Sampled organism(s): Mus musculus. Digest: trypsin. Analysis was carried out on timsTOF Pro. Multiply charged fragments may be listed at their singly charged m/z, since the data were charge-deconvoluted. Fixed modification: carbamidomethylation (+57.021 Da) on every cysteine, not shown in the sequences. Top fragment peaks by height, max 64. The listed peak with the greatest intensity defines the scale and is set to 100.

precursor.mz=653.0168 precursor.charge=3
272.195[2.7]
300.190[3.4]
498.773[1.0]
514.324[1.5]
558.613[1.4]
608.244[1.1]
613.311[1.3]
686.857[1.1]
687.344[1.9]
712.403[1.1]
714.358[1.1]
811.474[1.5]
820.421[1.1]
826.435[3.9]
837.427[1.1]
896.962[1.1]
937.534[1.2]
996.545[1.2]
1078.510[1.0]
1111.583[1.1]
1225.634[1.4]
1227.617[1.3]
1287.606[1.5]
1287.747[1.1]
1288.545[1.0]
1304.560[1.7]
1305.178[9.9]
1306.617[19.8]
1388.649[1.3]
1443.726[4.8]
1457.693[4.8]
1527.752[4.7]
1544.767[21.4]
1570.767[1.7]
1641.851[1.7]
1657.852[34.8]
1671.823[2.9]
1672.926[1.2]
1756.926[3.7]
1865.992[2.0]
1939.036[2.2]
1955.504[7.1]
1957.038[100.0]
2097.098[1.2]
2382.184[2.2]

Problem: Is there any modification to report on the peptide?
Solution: Yes. The peptide carries the following: lactylation on K1.

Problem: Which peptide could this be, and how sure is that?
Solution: K[Lactyl]VITAFNDGLNHLDSLK (probable)

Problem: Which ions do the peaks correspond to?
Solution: y_6 712.403, y_7 826.435, y_9 996.545, y_9++ 498.773, y_10 1111.583, y_11 1225.634, y_11++ 613.311, y_12++ 686.857, y_13 1443.726, y_14 1544.767, y_15 1657.852, y_16 1756.926, b_2 300.190, b_4 514.324, y_14-NH3 1527.752, y_15-H2O++ 820.421, b_11-H2O 1227.617, b_16-H2O++ 896.962, a_2 272.195, prec 1957.038

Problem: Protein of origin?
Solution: Hemoglobin subunit beta-1 (Hbb-b1, P02088), residues 67 to 83 (other genes whose proteins hold it: 2).